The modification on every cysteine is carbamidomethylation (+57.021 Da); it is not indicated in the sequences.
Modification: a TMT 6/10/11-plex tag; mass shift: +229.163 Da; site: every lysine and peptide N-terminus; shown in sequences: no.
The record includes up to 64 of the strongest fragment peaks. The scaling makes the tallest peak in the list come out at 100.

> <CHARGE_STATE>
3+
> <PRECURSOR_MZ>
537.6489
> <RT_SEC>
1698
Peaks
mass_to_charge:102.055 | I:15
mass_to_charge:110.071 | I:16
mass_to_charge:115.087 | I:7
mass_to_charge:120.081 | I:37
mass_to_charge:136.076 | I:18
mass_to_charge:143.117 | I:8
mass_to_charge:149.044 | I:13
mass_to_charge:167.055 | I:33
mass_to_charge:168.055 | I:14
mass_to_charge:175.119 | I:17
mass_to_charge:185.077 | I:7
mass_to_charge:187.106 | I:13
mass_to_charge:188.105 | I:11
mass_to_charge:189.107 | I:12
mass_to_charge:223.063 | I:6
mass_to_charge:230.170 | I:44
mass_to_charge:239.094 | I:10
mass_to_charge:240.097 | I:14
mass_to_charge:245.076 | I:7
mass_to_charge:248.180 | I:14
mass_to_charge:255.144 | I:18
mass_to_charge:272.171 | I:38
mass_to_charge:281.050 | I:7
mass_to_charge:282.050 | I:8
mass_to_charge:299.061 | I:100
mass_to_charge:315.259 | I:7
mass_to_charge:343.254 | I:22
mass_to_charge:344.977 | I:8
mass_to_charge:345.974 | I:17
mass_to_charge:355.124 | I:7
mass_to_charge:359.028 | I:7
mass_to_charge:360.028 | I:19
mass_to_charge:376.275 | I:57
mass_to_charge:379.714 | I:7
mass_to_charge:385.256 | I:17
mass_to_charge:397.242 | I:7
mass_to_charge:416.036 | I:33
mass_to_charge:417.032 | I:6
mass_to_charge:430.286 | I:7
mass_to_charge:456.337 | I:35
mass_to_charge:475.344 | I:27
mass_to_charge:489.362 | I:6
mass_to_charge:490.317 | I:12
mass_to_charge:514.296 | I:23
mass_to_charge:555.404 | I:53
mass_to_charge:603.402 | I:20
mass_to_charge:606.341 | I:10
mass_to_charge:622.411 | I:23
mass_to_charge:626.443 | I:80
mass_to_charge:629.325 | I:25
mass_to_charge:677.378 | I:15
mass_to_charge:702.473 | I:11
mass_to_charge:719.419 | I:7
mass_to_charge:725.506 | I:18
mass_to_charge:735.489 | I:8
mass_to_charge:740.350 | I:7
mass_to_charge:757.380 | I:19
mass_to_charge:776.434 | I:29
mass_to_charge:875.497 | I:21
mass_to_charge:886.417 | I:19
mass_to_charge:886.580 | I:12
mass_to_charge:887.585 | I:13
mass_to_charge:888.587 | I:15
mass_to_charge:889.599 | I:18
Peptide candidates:
- LIVAVEQDEIPR	0.99
Modified residues: only the fixed ones
Calculated monoisotopic mass: 1609.9242 Da
Mass error: +0.4 ppm
Intensity explained: 37%
Cleavages seen: 11 of 11
Source protein: L-2-hydroxyglutarate dehydrogenase, mitochondrial (L2HGDH, A0A8V0ZGL8)
Position in protein: 116-127
Precursor neutral mass: 1609.925 Da
Assigned peaks: 626.443 b4, 555.404 b3, 230.170 whole tag, 272.171 y2, 456.337 b2, 629.325 y5, 514.296 y4, 343.254 b1, 757.380 y6, 886.417 y7, 725.506 b5, 255.144 y2-NH3, 175.119 y1, 385.256 y3, 102.055 immonium E, 740.350 y6-NH3, 315.259 a1

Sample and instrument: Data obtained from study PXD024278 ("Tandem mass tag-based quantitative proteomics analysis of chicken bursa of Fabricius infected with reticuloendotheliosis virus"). Source species: Gallus gallus. The study examines how reticuloendotheliosis virus infection changes the proteome of the chicken bursa of Fabricius over time. Uninfected control chickens were compared with chickens 7, 14, 21 and 28 days after intraperitoneal infection, three chickens per group, using TMT labelling with all groups pooled in each multiplexed set. The sample: strain: specific-pathogen-free chicken; material: bursa of Fabricius; fraction: 5. Digestion was done with trypsin. Instrument: Q Exactive Plus (fragmentation by HCD).